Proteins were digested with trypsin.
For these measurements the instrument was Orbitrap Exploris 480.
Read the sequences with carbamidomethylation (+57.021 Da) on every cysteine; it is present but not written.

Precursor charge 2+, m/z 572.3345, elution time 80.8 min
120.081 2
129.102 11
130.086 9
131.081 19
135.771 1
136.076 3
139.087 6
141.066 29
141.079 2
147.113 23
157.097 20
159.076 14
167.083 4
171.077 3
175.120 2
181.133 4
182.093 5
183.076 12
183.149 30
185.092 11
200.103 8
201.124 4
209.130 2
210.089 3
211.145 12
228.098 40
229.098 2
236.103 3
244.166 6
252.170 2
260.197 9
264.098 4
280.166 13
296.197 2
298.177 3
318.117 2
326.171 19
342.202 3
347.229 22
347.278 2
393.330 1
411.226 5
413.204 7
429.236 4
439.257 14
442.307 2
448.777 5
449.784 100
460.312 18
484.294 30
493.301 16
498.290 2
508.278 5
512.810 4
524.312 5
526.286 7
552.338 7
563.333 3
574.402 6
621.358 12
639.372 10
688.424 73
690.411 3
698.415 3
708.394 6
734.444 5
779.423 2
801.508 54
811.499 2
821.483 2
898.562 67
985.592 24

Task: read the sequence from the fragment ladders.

With a charge of 2+, the precursor at m/z 572.3345 amounts to 1142.654 Da as a neutral molecule.

y series | from C-terminus | start H2O + H+ (19.018):
y1 147.113: +128.095 = K
y2 260.197: +113.084 = L/I
y3 347.229: +87.032 = S
y4 460.312: +113.083 = L/I
y6 688.424: +228.112 = a gap (could be D + L/I, or E + V, or M + P, in either order)
y7 801.508: +113.084 = L/I
y8 898.562: +97.054 = P
y9 985.592: +87.030 = S
From the last y ion to the whole peptide (MH+): 158.07 = a gap (could be A + S, or G + T, in either order)

Combined: <gap 158.07>SPL<gap 228.112>LSLK. These steps give only the mass of each gap. Mass does not tell L from I, so L stands for either.

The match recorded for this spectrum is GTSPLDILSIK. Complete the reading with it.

GT accounts for the 158.07 gap (calc. 158.069).
DI accounts for the 228.112 gap (calc. 228.111).
The whole peptide comes to 1142.655 Da, against 1142.654 measured.

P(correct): 99%
Peak annotations: 129.102 y1-H2O; 130.086 y1-NH3; 131.081 a2; 141.066 b2-H2O; 147.113 y1; 157.097 internal SP-CO; 159.076 b2; 167.083 internal SP-H2O; 183.149 internal PL-CO; 185.092 internal SP; 201.124 internal LS; 211.145 internal PL; 228.098 b3-H2O; 260.197 y2; 280.166 internal SPL-H2O; 298.177 internal SPL; 326.171 internal PLD; 342.202 internal LDI; 347.229 y3; 413.204 internal SPLD; 429.236 internal DILS; 439.257 internal PLDI; 442.307 y4-H2O; 449.784 y8^2; 460.312 y4; 484.294 y9-H2O^2; 493.301 y9^2; 552.338 internal PLDIL; 563.333 prec-H2O^2; 639.372 internal PLDILS; 688.424 y6; 779.423 b8-H2O; 801.508 y7; 898.562 y8; 985.592 y9